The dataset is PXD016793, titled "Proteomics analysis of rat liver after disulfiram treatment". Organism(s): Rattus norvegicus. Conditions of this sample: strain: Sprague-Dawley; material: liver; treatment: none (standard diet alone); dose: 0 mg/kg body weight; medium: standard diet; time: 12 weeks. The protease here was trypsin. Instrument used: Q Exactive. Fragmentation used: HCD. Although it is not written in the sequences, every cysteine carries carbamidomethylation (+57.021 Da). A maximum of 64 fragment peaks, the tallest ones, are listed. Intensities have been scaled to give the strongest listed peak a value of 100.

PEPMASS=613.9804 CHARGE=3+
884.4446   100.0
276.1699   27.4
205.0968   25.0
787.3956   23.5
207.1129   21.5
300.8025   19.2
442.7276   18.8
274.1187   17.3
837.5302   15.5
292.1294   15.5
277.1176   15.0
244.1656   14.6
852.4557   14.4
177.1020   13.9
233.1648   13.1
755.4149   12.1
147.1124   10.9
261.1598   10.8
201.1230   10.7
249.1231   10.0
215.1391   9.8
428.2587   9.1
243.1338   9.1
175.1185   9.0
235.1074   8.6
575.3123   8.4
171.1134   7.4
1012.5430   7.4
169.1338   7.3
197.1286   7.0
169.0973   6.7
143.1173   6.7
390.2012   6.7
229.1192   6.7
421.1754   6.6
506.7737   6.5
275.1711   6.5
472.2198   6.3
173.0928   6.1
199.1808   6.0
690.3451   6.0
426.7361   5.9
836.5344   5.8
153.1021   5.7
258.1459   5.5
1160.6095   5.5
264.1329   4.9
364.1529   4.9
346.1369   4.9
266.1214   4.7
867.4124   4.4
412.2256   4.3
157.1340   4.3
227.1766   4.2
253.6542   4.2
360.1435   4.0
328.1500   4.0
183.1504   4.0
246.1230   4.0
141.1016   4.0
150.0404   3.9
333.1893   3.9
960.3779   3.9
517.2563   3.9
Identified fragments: 175.1185: y1 +R | 333.1893: y3 +TG | 575.3123: y5 +EL | 690.3451: y6 +D | 787.3956: y7 +P | 884.4446: y8 +P | 442.7276: y8++ | 1012.5430: y9 +K | 506.7737: y9++ | 205.0968: b2 +FG | 292.1294: b3 +S | 428.2587: y4-H2O | 867.4124: y8-NH3 | 274.1187: b3-H2O | 177.1020: a2 | 264.1329: a3 | 197.1286: int. LT-H2O | 207.1129: int. SF-CO | 215.1391: int. LT | 233.1648: int. IF-CO | 235.1074: int. SF | 243.1338: int. EI | 249.1231: int. FE-CO | 261.1598: int. IF | 276.1699: int. FK | 277.1176: int. FE | 364.1529: int. SFE | 390.2012: int. FEI | 421.1754: int. GSFE
Rank 1: FGSFEIFKPPDELTGR
Posterior probability: 99%
Close rivals: -
Modifications: none | Error: -0.5 ppm | Intensity explained: 63% | Bonds covered: 9 of 15 | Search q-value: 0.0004 | Neutral mass: 1838.919 Da | Residues whose order the peaks leave open: F1-G2, F4-F7, E12-L13, T14-G15